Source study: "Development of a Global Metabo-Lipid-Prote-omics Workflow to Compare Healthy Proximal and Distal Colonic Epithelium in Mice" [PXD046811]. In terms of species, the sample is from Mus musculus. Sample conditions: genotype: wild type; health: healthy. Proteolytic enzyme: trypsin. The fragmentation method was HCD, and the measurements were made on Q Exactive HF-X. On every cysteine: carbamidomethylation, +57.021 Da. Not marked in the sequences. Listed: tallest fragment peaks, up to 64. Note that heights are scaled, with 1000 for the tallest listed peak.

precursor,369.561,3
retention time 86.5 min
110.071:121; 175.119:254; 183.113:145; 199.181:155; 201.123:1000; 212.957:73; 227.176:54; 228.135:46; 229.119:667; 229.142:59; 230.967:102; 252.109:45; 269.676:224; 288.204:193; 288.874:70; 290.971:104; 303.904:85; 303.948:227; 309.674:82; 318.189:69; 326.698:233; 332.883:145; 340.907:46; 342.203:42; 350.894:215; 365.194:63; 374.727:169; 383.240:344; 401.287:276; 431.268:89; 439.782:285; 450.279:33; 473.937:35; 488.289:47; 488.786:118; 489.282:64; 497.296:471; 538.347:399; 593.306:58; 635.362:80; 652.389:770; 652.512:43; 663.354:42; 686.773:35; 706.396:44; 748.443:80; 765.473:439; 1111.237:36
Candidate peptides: {"IDLLNHLIR": "very high"}
Calculated mass: 1105.6608 Da | Intensity explained: 79% | Bond coverage: 8 of 8 | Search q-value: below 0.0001 | Source protein: Receptor-interacting serine/threonine-protein kinase 1 (Ripk1, Q60855) | Taxon: Mus musculus | Precursor neutral mass: 1105.661 Da | Order not shown by the fragments: none
Fragment annotation:
- y1 +R, 175.119
- y2 +I, 288.204
- y3 +L, 401.287
- y4 +H, 538.347
- y4²⁺, 269.676
- y5 +N, 652.389
- y5²⁺, 326.698
- y6 +L, 765.473
- y6²⁺, 383.240
- y7²⁺ +L, 439.782
- y8²⁺ +D, 497.296
- b2 +ID, 229.119
- b3 +L, 342.203
- y5-NH3, 635.362
- y5-NH3²⁺, 318.189
- y6-NH3, 748.443
- y6-NH3²⁺, 374.727
- y7-NH3²⁺, 431.268
- y8-H2O²⁺, 488.289
- y8-NH3²⁺, 488.786
- a2, 201.123
- int. LL-CO, 199.181
- int. LL, 227.176
- int. LN, 228.135
- int. NH, 252.109
- int. LNH, 365.194
- imm(H), 110.071